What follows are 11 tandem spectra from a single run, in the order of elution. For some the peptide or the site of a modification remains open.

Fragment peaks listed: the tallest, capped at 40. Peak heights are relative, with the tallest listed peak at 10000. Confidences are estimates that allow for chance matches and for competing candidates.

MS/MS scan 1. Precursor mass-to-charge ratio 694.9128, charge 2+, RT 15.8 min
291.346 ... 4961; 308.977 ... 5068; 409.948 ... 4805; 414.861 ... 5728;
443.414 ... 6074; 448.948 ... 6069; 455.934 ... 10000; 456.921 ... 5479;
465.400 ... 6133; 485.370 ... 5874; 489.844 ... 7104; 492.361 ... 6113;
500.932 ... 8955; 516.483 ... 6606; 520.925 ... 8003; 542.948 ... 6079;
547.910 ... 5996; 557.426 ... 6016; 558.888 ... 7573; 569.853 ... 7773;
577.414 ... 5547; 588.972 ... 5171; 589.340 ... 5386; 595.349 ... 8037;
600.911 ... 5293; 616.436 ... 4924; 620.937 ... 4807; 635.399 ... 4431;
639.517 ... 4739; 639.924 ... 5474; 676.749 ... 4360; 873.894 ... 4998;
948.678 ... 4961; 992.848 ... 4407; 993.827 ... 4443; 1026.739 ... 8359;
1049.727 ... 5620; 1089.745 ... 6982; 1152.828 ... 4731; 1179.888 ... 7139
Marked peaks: no assignments
What it could be: no peptide assigned

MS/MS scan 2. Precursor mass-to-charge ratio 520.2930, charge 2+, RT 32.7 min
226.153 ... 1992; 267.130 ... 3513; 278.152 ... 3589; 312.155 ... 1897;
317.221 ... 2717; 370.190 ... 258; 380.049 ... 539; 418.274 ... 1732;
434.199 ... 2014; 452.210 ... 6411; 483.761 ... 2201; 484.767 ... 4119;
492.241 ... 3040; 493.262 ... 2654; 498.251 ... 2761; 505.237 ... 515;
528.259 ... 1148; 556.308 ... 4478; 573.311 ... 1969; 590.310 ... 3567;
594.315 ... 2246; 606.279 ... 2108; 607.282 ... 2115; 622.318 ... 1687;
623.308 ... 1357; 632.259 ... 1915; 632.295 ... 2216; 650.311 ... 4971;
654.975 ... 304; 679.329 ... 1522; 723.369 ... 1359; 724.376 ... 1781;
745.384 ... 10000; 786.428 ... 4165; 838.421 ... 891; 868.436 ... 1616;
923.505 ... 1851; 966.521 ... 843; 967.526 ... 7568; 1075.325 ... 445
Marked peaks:
  317.22 y3
  418.27 y4
  622.32 b6
  723.37 b7
What it could be:
1) TFSKSATLGK | low

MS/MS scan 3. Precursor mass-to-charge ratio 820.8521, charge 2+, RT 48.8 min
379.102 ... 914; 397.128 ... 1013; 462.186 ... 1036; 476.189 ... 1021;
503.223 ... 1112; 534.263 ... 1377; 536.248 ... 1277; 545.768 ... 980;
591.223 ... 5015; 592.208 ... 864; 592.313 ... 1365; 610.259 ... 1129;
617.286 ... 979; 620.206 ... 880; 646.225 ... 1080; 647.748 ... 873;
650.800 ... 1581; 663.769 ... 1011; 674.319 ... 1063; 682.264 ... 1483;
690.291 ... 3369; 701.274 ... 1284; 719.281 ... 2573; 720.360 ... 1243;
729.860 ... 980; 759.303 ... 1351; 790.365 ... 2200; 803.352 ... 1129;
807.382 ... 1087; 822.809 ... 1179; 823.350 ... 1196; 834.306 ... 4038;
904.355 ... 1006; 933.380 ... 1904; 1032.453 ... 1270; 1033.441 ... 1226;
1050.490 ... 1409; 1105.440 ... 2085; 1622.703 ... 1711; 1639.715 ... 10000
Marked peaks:
  476.19 y8-NH3++
  690.29 b12++
What it could be:
1) VGDYHTHGFYSDDK | very low

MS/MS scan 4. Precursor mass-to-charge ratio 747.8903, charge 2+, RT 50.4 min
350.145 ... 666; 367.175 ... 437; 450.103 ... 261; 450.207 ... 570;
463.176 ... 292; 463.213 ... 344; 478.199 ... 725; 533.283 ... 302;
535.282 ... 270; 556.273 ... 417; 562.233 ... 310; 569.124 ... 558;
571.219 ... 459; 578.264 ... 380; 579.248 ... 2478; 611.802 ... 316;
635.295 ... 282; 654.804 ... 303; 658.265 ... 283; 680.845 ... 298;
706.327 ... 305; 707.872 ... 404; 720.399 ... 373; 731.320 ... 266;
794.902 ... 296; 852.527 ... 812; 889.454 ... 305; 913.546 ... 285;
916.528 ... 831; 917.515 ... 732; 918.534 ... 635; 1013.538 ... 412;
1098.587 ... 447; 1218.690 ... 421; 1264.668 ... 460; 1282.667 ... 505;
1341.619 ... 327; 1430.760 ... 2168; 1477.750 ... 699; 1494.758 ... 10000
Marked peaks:
  350.15 b3
  450.21 a4
  478.20 b4
  562.23 b5-NH3
  579.25 b5
  720.40 y6
  852.53 y8-CH4SO
  916.53 y8
  1218.69 y11-CH4SO
  1264.67 y11-H2O
  1282.67 y11
  1494.76 parent
What it could be:
1) (-17.03)-QTHQTPVIM(+15.99)LTAR | fairly high

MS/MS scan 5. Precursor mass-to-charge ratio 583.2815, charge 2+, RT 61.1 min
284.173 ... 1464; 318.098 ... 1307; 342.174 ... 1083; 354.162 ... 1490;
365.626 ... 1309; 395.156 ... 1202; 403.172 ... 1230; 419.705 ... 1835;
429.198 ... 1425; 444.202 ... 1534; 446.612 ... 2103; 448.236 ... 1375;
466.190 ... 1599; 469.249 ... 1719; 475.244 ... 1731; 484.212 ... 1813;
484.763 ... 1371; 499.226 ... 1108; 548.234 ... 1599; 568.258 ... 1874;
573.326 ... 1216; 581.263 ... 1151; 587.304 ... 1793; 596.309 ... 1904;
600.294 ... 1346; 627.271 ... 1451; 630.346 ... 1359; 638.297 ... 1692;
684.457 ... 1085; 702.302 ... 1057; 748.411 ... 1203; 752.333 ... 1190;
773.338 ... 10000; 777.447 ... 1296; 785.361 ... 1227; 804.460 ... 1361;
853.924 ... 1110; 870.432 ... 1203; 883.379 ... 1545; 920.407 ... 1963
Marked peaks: no assignments
What it could be: unidentified

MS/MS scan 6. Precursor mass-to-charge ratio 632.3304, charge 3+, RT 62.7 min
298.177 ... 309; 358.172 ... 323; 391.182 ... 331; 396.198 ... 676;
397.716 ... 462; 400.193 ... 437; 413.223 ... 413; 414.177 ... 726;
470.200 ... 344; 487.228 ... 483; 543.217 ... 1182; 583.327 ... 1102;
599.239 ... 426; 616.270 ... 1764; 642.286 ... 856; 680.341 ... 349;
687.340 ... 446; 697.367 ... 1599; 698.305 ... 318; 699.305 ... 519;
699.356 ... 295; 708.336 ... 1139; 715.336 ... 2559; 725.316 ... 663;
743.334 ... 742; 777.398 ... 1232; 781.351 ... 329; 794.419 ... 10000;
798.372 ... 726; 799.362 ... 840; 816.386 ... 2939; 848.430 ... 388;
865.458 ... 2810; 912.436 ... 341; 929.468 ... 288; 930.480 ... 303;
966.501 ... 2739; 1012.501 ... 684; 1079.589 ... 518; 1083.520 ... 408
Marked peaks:
  391.18 b8-NH3++
  470.20 b5
  599.24 b6
  781.35 b8-NH3
  798.37 b8
  966.50 y8-H2O
  1079.59 y9-H2O
What it could be:
1) SNGNPEKALNFLTPHQK | low

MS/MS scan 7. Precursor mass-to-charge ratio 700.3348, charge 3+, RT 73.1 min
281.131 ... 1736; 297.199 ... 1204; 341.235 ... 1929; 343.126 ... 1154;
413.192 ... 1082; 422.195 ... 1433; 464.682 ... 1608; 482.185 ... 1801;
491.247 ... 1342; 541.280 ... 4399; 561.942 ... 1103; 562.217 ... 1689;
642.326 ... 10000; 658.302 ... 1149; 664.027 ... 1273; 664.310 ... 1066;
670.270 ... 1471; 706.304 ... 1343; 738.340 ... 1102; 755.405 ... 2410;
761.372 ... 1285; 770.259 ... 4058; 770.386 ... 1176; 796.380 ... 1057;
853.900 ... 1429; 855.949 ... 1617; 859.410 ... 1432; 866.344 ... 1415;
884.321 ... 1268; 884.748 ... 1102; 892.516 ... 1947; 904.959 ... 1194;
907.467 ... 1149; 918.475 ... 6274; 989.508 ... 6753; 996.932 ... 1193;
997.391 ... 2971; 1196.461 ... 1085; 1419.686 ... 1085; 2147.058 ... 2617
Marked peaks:
  541.28 y5
  642.33 y6
  755.41 y7
  770.26 b7
  918.48 y8
  989.51 y9
  997.39 b9
What it could be:
1) SGM(+15.99)SEFDINIAYLTATGHR | fairly high

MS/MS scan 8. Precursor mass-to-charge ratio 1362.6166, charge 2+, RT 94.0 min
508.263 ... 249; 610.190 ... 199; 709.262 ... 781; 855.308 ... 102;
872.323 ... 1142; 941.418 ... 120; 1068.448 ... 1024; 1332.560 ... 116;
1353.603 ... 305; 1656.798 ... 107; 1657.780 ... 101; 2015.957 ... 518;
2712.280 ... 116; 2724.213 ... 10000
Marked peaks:
  508.26 y3
  610.19 b5
  709.26 b6
  872.32 b7
  941.42 y7
  1068.45 b9
  1353.60 parent-H2O++
  2015.96 y16
  2724.21 parent
What it could be:
1) DYDTDVYPVPVINYEGDNFWFR | fairly high

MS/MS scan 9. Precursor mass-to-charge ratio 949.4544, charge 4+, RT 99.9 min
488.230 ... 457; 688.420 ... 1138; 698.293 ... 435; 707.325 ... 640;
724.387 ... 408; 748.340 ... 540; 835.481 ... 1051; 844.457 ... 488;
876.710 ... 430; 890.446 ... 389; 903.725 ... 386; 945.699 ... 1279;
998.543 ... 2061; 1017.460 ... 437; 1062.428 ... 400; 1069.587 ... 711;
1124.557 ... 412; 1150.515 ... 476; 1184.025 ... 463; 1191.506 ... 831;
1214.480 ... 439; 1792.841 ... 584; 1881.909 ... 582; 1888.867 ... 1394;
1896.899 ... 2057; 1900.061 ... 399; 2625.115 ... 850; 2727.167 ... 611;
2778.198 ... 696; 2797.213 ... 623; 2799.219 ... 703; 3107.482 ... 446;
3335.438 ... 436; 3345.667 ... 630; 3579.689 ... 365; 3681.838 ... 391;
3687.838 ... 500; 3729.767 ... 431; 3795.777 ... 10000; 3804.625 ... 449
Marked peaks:
  488.23 b8++
  688.42 y6
  835.48 y7
  998.54 y8
  1069.59 y9
  1184.03 b21++
  1191.51 b10
  2625.12 b23
  2797.21 b25
  3335.44 b29
What it could be:
1) KINTDC(+57.02)DKTDGFVITHGTDTM(+15.99)EETAYFLDLTVK | fairly high

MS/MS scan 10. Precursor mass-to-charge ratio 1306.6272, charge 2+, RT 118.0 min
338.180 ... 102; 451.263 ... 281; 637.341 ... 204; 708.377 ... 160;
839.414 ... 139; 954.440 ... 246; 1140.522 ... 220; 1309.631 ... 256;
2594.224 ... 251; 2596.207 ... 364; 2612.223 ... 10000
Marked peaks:
  338.18 y2
  451.26 y3
  637.34 y4
  708.38 y5
  839.41 y6
  954.44 y7
  1140.52 y8
  2612.22 parent
What it could be:
1) TTLAGDTLDNSNGIVWDMAWLYR | fairly high

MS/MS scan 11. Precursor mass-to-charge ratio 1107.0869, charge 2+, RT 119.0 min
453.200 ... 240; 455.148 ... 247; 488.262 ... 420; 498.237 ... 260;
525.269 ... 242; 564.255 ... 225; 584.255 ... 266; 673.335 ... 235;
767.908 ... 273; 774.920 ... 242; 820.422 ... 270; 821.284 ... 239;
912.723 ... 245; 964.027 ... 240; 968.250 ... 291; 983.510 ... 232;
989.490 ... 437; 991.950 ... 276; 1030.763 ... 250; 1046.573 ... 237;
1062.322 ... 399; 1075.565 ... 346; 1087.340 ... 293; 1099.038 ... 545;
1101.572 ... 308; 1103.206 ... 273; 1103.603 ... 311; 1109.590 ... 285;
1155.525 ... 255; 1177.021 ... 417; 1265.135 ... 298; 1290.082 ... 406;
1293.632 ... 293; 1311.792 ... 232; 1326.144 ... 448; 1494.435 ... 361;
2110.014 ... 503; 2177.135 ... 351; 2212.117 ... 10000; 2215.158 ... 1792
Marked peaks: no assignments
What it could be: unknown

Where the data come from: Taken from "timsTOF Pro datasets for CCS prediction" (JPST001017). Sample from Escherichia coli. Sample details: run type: fraction series; extract: tryptic digest, SCX StageTip fractionation; fraction: SCX fraction 1. The protease used was trypsin. The data come from timsTOF Pro.